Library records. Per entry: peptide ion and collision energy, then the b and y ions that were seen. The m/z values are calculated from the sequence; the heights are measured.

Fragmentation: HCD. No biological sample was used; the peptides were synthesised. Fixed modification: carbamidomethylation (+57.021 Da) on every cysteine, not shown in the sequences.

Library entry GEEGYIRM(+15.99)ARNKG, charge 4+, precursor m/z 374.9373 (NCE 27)
187.071 41 b2
321.184 12 y8^3
375.538 28 y9^3
394.545 100 y10^3
424.730 14 y7^2
437.559 45 y11^3
474.570 37 b12^3
481.272 23 y8^2
562.803 16 y9^2
591.314 34 y10^2

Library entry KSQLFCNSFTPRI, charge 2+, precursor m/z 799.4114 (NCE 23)
216.134 15 b2
344.193 18 b3
385.256 96 y3
457.277 33 b4
486.303 53 y4
604.345 27 b5
633.372 16 y5
691.848 20 y11^2
720.404 27 y6
733.864 53 b12^2
735.364 22 y12^2
764.376 19 b6
834.447 36 y7
878.419 9 b7
965.451 9 b8
994.477 75 y8
1112.519 14 b9
1141.546 100 y9
1213.567 30 b10
1254.630 38 y10
1382.688 15 y11
1469.721 25 y12

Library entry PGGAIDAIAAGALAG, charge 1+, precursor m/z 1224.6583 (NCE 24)
283.140 3 b4
396.224 12 b5
511.251 17 b6
582.288 19 b7
643.377 3 y8
695.372 55 b8
714.414 7 y9
766.409 44 b9
837.446 52 b10
894.468 22 b11
965.505 73 b12
1078.589 100 b13
1149.626 90 b14

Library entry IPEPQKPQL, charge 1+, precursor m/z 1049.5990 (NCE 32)
211.144 5 b2
340.187 8 b3
357.213 22 y3
437.239 3 b4
485.308 26 y4
565.298 18 b5
693.393 100 b6
710.420 56 y6
918.504 10 b8
936.515 23 y8

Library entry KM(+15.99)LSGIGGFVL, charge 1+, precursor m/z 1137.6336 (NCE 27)
476.254 13 b4
533.275 9 b5
646.359 52 b6
703.381 20 b7
749.419 8 y8
760.402 12 b8
862.503 15 y9
907.471 50 b9
1006.539 100 b10
1009.539 14 y10

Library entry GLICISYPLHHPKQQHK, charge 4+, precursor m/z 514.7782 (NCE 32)
147.113 6 y1
171.113 22 b2
284.172 6 y2
284.197 6 b3
383.222 8 y6^2
412.230 4 y3
417.235 9 y10^3
444.228 5 b4
451.751 9 y7^2
471.590 4 y11^3
500.600 2 y12^3
520.281 20 y8^2
538.295 4 y13^3
540.289 5 y4
576.823 8 y9^2
591.639 13 y14^3
591.647 13 b15^3
625.349 100 y10^2
637.333 5 b16^3
668.384 2 y5
706.881 26 y11^2
750.397 91 y12^2
765.437 41 y6
806.939 37 y13^2
886.954 12 y14^2
886.967 12 b15^2
902.495 14 y7
1039.554 4 y8
1249.691 1 y10

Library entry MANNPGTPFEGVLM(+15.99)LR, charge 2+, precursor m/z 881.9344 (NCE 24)
175.119 4 y1
203.085 2 b2
288.203 3 y2
317.128 6 b3
431.171 26 b4
435.238 6 y3
528.224 3 b5
539.292 4 y9^2
548.323 8 y4
585.245 3 b6
666.853 47 y12^2
686.293 19 b7
704.412 10 y6
723.874 12 y13^2
780.896 8 y14^2
816.414 3 y15^2
833.455 7 y7
980.523 5 y8
1077.576 100 y9
1178.624 9 y10
1235.645 12 y11
1332.698 66 y12
1446.741 3 y13
1588.750 2 b15

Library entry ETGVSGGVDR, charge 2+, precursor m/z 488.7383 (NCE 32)
175.119 13 y1
231.098 4 b2
288.119 5 b3
290.146 3 y2
295.648 1 y6^2
345.182 1 y7^2
387.187 1 b4
389.214 2 y3
424.217 1 y9^2
446.236 8 y4
503.257 31 y5
590.289 100 y6
689.358 6 y7
746.379 30 y8
847.427 2 y9

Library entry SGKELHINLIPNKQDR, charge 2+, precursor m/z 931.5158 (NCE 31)
175.119 23 y1
273.156 5 b3
290.146 2 y2
402.198 20 b4
418.204 6 y3
515.282 18 b5
546.299 3 y4
652.341 43 b6
660.342 3 y5
674.378 17 y11^2
730.920 12 y12^2
757.395 100 y6
765.425 39 b7
786.946 2 b14^2
795.442 5 y13^2
859.489 2 y14^2
870.479 27 y7
879.468 9 b8
983.563 15 y8
992.552 20 b9
1097.606 58 y9
1105.636 31 b10
1210.690 35 y10
1347.749 25 y11
1460.833 3 y12
1687.913 3 b15

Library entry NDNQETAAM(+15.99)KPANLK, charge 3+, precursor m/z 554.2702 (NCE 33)
147.113 25 y1
230.077 42 b2
260.197 11 y2
271.668 4 y5^2
335.716 5 y6^2
344.120 11 b3
374.240 9 y3
409.234 11 y7^2
444.752 28 y8^2
472.179 4 b4
480.271 34 y9^2
530.795 46 y10^2
542.330 100 y5
595.316 33 y11^2
659.345 17 y12^2
670.425 23 y6
716.367 24 y13^2
817.460 12 y7
888.497 20 y8
959.534 18 y9
1060.582 17 y10
1189.625 9 y11

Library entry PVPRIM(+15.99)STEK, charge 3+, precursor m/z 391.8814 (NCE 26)
147.113 8 y1
197.128 12 b2
276.155 1 y2
440.731 1 y7^2
489.258 100 y8^2
514.266 1 b9^2
538.792 11 y9^2
724.355 1 y6

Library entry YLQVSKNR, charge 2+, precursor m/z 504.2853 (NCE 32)
175.119 14 y1
277.155 11 b2
366.212 10 y6^2
405.213 10 b3
417.257 3 y3
422.754 13 y7^2
504.282 100 b4
504.289 100 y4
603.357 34 y5
731.416 38 y6
844.500 3 y7